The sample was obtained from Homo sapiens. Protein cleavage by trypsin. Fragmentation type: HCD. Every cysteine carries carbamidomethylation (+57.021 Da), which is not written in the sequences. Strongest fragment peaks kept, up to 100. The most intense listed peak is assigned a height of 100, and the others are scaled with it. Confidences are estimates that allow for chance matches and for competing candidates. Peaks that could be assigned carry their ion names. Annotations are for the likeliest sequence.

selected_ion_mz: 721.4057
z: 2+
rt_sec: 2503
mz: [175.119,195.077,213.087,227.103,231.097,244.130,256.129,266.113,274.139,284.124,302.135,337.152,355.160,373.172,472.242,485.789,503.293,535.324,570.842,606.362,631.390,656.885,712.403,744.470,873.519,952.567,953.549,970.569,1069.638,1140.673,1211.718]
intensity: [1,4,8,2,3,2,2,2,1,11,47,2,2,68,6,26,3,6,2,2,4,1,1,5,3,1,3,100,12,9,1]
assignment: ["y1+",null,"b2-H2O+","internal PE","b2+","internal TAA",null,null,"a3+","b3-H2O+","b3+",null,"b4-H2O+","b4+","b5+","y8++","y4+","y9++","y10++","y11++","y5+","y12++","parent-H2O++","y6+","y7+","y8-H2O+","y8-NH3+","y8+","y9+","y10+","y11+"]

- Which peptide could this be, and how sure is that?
    [Acetyl]-STAAVPELKQISR, near certain

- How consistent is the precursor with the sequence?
  Error +2.2 ppm vs. calculated m/z 721.4041.